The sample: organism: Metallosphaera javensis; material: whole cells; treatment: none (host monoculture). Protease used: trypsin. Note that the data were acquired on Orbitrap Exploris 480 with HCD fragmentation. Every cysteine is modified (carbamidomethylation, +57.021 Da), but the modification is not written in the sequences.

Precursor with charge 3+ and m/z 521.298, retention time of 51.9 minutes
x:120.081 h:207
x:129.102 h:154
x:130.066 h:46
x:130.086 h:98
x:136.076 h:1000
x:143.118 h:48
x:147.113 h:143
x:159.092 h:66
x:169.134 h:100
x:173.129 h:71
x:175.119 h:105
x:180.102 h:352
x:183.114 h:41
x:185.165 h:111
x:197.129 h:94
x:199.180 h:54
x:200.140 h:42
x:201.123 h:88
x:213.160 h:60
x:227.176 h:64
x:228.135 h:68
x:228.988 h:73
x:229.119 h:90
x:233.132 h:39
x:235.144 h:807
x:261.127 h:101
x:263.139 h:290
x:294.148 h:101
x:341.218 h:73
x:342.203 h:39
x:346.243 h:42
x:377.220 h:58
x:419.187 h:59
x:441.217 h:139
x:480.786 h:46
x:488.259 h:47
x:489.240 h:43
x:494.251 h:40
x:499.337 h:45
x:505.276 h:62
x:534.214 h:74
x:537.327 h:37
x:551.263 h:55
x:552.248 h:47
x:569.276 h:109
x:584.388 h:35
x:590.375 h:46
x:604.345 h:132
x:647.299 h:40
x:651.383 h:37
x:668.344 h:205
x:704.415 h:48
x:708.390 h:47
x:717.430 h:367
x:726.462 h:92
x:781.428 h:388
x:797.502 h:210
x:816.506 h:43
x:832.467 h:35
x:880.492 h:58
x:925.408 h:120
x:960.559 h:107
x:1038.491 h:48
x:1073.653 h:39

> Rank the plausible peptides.
LM(ox)LDLYANIRPVK (0.99)

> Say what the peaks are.
136.076	imm(Y)
797.502	y7
129.102	y1-H2O
147.113	y1
960.559	y8
261.127	b2
130.086	y1-NH3
197.129	b2-CH4SO
726.462	y6
708.390	b12²⁺
480.786	y8²⁺
499.337	y4
489.240	b4
342.203	LDL internal
233.132	a2
1073.653	y9
651.383	y11²⁺
537.327	y9²⁺
Likely interfering peptide: VGMTHIFMIDEDR (3+), giving y1 175.119, y3 419.187, y4 534.214, y5 647.299, y7 925.408, y8 1038.491